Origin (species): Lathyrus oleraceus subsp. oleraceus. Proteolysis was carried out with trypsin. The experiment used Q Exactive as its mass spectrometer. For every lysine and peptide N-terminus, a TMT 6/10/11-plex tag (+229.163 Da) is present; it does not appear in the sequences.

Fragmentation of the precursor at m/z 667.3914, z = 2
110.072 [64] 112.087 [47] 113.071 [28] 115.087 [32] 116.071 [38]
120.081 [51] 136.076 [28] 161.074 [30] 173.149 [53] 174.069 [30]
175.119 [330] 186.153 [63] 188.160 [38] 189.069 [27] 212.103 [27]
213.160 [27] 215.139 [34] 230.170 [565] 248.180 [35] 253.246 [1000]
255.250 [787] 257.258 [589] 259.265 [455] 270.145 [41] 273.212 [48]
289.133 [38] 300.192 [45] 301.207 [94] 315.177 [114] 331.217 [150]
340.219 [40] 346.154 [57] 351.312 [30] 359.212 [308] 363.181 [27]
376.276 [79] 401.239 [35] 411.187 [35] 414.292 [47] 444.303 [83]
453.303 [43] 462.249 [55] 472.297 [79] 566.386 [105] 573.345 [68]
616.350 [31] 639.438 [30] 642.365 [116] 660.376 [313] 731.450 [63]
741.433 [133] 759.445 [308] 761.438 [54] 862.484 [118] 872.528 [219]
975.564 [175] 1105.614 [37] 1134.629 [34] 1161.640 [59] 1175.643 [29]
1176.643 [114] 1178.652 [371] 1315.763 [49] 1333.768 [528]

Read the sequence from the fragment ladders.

The precursor's neutral mass is 1332.768 Da, given m/z 667.3914 and charge 2+.

Series: y; read from: C-terminus; start: water plus a proton (19.018):
y1 175.119: +156.101 = R
y3 363.181: +188.062 = possibly G + M, or S + T
y4 462.249: +99.068 = V
y ion 761.438: +299.189 = a stretch of undetermined residues
y ion 862.484: +101.046 = T
y ion 975.564: +113.080 = L/I
Intact peptide (MH+) less the final y ion: 358.21 = E with the terminal +229.16

b ladder from the N-terminus, baseline proton = 1.007:
b1 359.212: +358.205 = E with the terminal +229.16
b2 472.297: +113.085 = L/I
b3 573.345: +101.048 = T
b4 660.376: +87.031 = S
b5 759.445: +99.069 = V
b6 872.528: +113.083 = L/I

Putting the steps together: ELTSVLV[188.062 Da]R. This is not a full sequence. Mass does not tell L from I, so L stands for either.

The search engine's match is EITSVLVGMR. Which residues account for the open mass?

Gap 188.062 -> GM (188.062)
Calculated mass 1332.764 Da; observed 1332.768 Da.

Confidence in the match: 0.99
Peaks accounted for:
ion	m/z
y1	175.119
y3	363.181
y4	462.249
y7	761.438
y8	862.484
y9	975.564
b1	359.212
b2	472.297
b3	573.345
b4	660.376
b5	759.445
b6	872.528
y2-NH3	289.133
y3-NH3	346.154
b4-H2O	642.365
b5-H2O	741.433
a1	331.217
a2	444.303
a5	731.450
prec	1333.768
internal-SVL	300.192
internal-ITSV	401.239
immonium R-NH3	112.087
whole tag	230.170